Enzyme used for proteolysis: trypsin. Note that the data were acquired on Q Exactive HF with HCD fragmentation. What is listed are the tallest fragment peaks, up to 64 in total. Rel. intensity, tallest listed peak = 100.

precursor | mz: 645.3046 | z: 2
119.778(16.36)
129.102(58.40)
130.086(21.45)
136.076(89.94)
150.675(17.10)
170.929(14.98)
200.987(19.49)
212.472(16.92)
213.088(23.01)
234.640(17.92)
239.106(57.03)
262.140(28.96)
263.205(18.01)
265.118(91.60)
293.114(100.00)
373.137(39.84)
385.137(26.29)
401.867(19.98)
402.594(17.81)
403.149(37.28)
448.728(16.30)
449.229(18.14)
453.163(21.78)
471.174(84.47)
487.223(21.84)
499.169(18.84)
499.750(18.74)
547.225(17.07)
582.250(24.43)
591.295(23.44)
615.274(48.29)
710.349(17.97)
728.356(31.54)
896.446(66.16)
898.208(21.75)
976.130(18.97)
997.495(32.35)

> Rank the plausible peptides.
YETPAHTDIDK, probability 0.99

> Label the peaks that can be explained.
y1-H2O 129.102 | y1-NH3 130.086 | immonium Y 136.076 | y2 262.140 | a2 265.118 | b2 293.114 | y8^2 448.728 | y8^2 13C 449.229 | y5 591.295 | y6-H2O 710.349 | y6 728.356 | y8 896.446 | y9 997.495

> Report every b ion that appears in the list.
b2.